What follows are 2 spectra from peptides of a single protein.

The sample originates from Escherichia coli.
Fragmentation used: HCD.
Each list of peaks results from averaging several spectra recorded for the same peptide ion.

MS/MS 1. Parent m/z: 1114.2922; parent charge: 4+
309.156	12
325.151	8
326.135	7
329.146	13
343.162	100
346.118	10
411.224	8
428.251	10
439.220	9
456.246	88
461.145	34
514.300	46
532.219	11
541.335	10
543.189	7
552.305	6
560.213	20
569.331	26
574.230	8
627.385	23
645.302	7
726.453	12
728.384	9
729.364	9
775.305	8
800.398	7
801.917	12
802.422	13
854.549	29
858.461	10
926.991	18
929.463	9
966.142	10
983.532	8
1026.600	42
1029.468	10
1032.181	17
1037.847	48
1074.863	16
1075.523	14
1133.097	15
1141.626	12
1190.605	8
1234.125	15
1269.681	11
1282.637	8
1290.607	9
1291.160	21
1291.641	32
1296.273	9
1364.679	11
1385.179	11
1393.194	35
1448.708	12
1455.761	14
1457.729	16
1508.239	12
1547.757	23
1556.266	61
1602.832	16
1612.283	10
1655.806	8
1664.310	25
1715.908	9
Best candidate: NLDLIC(cam)ANDVSQPTQGFNSDNNALHLFWQDGDKVLPLER (99%)
Identified fragments:
b3-H2O: 325.151
b3-NH3: 326.135
internal-NDV: 329.146
b3: 343.162
internal-C(cam)AN: 346.118
a4: 428.251
b4-NH3: 439.220
b4: 456.246
internal-C(cam)AND: 461.145
y4: 514.300
a5: 541.335
b5-NH3: 552.305
b5: 569.331
y5: 627.385
internal-PTQGFN: 645.302
y6: 726.453
y12^2: 728.384
b6: 729.364
b7: 800.398
y13^2: 801.917
y13^2 M+1: 802.422
y7: 854.549
y14^2: 858.461
y15^2: 926.991
y16^2: 983.532
y9: 1026.600
b9: 1029.468
y27^3: 1037.847
y19^2: 1133.097
y10: 1141.626
y20^2: 1190.605
y21^2: 1234.125
y11: 1269.681
y22-NH3^2: 1282.637
y23^2: 1364.679
y24^2: 1393.194
y25-NH3^2: 1448.708
y12: 1455.761
y27-NH3^2: 1547.757
y27^2: 1556.266
y13: 1602.832
y14: 1715.908

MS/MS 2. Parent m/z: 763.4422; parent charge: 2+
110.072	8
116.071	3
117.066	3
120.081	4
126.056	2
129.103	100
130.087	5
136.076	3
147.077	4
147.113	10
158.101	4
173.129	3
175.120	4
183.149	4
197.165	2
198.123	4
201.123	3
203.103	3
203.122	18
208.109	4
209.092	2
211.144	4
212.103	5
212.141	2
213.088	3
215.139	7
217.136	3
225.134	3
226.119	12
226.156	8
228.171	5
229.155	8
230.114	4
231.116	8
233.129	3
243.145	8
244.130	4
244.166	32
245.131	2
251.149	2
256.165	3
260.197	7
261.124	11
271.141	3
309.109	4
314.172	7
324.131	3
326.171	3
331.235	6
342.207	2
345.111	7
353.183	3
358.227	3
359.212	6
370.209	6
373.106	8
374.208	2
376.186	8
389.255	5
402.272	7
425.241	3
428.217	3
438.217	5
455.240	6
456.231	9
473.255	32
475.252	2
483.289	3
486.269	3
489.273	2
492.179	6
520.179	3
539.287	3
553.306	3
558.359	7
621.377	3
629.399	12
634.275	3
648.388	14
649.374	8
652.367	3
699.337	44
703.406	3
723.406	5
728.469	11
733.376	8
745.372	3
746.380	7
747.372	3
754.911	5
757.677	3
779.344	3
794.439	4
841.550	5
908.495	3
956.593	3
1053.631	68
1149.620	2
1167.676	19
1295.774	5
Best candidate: MVKNPDIVAGVAALK (99%)
Identified fragments:
y1-H2O: 129.103
y1-NH3: 130.087
y1: 147.113
a2: 203.122
b2: 231.116
internal-AAL: 256.165
y2: 260.197
internal-PDI: 326.171
y3: 331.235
b3: 359.212
y4: 402.272
internal-PDIV: 425.241
b4-H2O: 455.240
b4-NH3: 456.231
b4: 473.255
internal-PDIVAG: 553.306
y6: 558.359
y7: 629.399
y13^2: 648.388
y8: 728.469
y9: 841.550
y11: 1053.631
y12: 1167.676
y13: 1295.774

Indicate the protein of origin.
Coenzyme A biosynthesis bifunctional protein CoaBC (coaBC, P0ABQ0).

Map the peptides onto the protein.
MVKNPDIVAGVAALK (304-318), NLDLICANDVSQPTQGFNSDNNALHLFWQDGDKVLPLER (346-384).

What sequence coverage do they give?
The covered part amounts to 54 of 406 residues (13%).